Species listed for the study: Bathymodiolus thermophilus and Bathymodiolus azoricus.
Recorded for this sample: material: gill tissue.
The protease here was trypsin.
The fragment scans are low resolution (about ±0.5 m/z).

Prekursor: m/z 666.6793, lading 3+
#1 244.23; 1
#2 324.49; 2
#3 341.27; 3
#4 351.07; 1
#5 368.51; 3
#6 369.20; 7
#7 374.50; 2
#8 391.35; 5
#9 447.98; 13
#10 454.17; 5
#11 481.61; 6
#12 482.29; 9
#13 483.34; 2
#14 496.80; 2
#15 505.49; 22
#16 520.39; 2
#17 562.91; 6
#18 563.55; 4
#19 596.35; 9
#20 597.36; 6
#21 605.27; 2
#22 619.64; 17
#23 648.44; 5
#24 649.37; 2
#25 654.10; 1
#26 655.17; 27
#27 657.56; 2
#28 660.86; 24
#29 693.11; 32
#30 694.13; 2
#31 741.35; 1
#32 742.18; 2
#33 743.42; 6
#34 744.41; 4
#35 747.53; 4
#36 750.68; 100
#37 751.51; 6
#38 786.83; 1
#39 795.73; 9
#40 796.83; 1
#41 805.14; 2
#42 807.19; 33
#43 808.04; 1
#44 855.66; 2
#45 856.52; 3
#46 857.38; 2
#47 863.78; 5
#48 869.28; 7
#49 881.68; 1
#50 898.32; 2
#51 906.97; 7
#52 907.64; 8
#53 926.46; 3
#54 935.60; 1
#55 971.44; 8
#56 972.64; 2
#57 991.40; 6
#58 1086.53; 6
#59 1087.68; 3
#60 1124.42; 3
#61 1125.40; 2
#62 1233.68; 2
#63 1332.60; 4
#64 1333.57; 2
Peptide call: QGSLLDFIDDFVKEFPK
Estimated confidence: firm
Modifications: none
Precursor mass error: +0.7 ppm
Matched intensity: 74%
Neutral mass: 1997.016 Da
Order not fixed by the main ion series: Q1-G2, K13-E14, F15-K17
Annotated peaks:
b4-NH3	369.20
y3	391.35
y7(2+)	447.98
b5-NH3	482.29
b5-NH3 isotope	483.34
y8(2+)	505.49
y9(2+)	562.91
b6-H2O	596.35
y10(2+)	619.64
y5	648.44
y5 isotope	649.37
precursor-H2O(3+)	660.86
y11(2+)	693.11
b7-H2O	743.42
y6	747.53
y12(2+)	750.68
b14-H2O(2+)	795.73
y13(2+)	807.19
b8-H2O	856.52
y14(2+)	863.78
y15(2+)	906.97
b9-H2O	971.44
b10-H2O	1086.53
b10-H2O isotope	1087.68
y9	1124.42
y9 isotope	1125.40
b11-H2O	1233.68
b12-H2O	1332.60
b12-H2O isotope	1333.57